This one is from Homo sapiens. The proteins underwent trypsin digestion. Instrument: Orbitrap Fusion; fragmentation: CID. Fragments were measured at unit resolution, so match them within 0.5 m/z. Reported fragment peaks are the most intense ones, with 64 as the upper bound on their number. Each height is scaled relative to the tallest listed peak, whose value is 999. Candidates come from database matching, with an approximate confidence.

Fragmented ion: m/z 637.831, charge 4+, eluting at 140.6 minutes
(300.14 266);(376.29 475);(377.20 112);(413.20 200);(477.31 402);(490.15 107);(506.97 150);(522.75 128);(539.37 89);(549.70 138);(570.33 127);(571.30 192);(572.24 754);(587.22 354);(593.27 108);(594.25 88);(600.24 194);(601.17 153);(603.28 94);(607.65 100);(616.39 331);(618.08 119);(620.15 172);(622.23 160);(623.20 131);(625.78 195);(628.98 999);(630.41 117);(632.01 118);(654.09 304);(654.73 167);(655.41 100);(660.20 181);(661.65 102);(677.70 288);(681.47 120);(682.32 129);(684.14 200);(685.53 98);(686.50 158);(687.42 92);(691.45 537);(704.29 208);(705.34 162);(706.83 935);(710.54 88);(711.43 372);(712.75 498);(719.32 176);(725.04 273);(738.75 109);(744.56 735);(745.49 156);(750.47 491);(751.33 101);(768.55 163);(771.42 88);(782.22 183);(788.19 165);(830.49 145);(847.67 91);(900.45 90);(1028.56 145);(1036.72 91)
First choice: DALLSALSIQNYHLEC[Carbamidomethyl]NETK[TMT6plex]
Match confidence: 99%
Modifications: carbamidomethylation on C16 and a TMT 6/10/11-plex tag on K20
Chemical formula: C107[13C]4H179N28[15N]O37S
Monoisotopic mass: 2547.2842 Da
Matched intensity: 21%
Bond coverage: 8 of 19
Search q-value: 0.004
Source protein: Spectrin beta chain, non-erythrocytic 1 (SPTBN1, Q01082)
Residues: 949-968
Organism: Homo sapiens
Precursor neutral mass: 2547.295 Da
Assignments:
| m/z | ion |
|---|---|
| 376.29 | y1 |
| 477.31 | y2 |
| 630.41 | y8++ |
| 712.75 | y16+++ |
| 750.47 | y17+++ |
| 300.14 | b3 |
| 413.20 | b4 |
| 571.30 | b6 |
| 771.42 | b8 |
| 506.97 | b10++ |
| 1036.72 | b18++ |
| 377.20 | y1 iso1 |